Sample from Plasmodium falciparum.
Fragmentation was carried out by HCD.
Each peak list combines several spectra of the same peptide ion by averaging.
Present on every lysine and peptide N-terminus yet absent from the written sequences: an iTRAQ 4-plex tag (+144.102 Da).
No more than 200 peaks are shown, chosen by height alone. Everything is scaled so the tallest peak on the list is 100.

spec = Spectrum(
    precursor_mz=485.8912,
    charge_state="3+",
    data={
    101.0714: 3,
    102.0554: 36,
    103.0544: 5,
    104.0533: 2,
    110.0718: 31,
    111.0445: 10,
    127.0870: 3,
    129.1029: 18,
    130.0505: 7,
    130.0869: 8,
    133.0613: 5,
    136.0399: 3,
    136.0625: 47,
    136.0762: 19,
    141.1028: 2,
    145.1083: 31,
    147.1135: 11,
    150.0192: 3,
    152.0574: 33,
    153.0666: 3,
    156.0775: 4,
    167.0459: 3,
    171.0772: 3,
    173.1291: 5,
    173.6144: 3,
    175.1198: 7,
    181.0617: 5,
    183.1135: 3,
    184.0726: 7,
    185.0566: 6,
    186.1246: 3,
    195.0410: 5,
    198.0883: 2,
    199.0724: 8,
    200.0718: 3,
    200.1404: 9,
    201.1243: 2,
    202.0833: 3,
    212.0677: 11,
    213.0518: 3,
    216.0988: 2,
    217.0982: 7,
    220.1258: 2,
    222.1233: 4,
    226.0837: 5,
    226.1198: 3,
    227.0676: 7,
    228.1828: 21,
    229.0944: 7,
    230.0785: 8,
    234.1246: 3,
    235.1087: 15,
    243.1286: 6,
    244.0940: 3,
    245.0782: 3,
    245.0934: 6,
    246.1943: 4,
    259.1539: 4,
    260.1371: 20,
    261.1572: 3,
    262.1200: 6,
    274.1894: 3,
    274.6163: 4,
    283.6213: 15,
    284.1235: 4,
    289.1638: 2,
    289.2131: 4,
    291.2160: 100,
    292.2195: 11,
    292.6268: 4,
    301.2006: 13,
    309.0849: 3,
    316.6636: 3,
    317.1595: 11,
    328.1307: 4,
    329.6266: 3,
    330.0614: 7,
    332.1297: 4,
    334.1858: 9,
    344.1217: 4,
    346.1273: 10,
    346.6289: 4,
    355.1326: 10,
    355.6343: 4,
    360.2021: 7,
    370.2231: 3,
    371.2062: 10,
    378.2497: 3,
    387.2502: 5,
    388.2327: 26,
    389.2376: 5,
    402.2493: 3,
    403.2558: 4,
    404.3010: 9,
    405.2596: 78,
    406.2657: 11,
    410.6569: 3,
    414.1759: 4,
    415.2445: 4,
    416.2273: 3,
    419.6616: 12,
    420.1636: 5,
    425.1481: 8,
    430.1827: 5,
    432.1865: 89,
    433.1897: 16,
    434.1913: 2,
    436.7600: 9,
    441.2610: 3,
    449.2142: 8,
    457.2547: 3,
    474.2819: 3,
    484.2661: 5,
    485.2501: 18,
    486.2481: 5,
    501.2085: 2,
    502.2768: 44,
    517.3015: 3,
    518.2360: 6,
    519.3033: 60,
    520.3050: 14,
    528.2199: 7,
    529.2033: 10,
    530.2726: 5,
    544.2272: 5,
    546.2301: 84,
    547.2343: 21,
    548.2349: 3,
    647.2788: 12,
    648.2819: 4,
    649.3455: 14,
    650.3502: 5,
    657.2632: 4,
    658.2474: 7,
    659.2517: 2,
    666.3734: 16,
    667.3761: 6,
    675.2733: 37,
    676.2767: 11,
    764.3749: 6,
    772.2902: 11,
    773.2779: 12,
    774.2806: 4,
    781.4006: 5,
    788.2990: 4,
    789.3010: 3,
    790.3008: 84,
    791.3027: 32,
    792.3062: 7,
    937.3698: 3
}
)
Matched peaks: 291.2160 -> y1 +K | 405.2596 -> y2 +N | 519.3033 -> y3 +N | 666.3734 -> y4 +F | 781.4006 -> y5 +D | 260.1371 -> b1 +D | 317.1595 -> b2 +G | 432.1865 -> b3 +D | 546.2301 -> b4 +N | 675.2733 -> b5 +E | 790.3008 -> b6 +D | 937.3698 -> b7 +F | 274.1894 -> y1-17 | 387.2502 -> y2-18 | 388.2327 -> y2-17 | 502.2768 -> y3-17 | 649.3455 -> y4-17 | 764.3749 -> y5-17 | 414.1759 -> b3-18 | 528.2199 -> b4-18 | 529.2033 -> b4-17 | 657.2632 -> b5-18 | 658.2474 -> b5-17 | 772.2902 -> b6-18 | 773.2779 -> b6-17 | 289.1638 -> a2 | 518.2360 -> a4 | 647.2788 -> a5 | 202.0833 -> int DN-28 | 216.0988 -> int NE-28 | 226.0837 -> int NE-18 | 227.0676 -> int ED-18 | 229.0944 -> int NN | 230.0785 -> int DN | 234.1246 -> int FN-28 | 244.0940 -> int NE | 245.0782 -> int ED | 262.1200 -> int FN | 102.0554 -> imm(E) | 145.1083 -> tag ion | 292.2195 -> y1 isotope | 389.2376 -> y2-17 isotope | 406.2657 -> y2 isotope | 433.1897 -> b3 isotope | 434.1913 -> b3 2nd isotope | 520.3050 -> y3 isotope | 547.2343 -> b4 isotope | 548.2349 -> b4 2nd isotope | 648.2819 -> a5 isotope | 650.3502 -> y4-17 isotope | 659.2517 -> b5-17 isotope | 667.3761 -> y4 isotope | 676.2767 -> b5 isotope | 774.2806 -> b6-17 isotope | 791.3027 -> b6 isotope | 792.3062 -> b6 2nd isotope
Sequences that fit:
#1 DGDNEDFNNK, probability 0.99
Formula: C54[13C]6H90N16[15N]2O24; Calculated mass: 1454.6517 Da; Order taken from the database: none